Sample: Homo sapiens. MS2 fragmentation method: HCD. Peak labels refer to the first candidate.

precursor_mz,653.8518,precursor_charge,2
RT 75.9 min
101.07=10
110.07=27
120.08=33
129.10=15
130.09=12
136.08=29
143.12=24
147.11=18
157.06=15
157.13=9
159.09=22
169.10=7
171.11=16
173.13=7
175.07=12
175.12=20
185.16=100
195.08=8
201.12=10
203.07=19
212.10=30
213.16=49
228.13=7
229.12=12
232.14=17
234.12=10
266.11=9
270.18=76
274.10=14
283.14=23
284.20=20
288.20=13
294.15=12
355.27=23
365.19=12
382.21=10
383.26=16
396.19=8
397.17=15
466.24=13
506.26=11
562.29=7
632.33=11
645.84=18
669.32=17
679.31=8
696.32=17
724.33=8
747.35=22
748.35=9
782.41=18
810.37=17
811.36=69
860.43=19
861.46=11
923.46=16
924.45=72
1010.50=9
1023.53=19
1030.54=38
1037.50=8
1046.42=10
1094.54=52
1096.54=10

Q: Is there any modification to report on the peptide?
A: Modified: yes (oxidation on M11).

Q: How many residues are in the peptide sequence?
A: Peptide length = 12 residues.

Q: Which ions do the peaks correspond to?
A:
147.11: y1 +K
294.15: y2 +M[+15.9949]
365.19: y3 +A
466.24: y4 +T
696.32: y6 +TE
811.36: y7 +D
924.45: y8 +I
1037.50: y9 +L
1094.54: y10 +G
213.16: b2 +VL
270.18: b3 +G
383.26: b4 +L
129.10: y1-H2O
130.09: y1-NH3
632.33: y6-CH4SO
747.35: y7-CH4SO
397.17: y7-H2O++
1030.54: y10-CH4SO
185.16: a2
355.27: a4
143.12: int. LG-CO
171.11: int. LG
201.12: int. ID-CO
229.12: int. ID
284.20: int. LGL

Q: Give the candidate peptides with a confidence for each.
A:
1. VLGLIDTETAM[+15.9949]K [firm, 99%]

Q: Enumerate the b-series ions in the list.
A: b2, b3 and b4.

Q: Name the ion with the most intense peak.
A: It is a2 at m/z 185.16: the first 2 residues (VL), charge 1+, minus CO.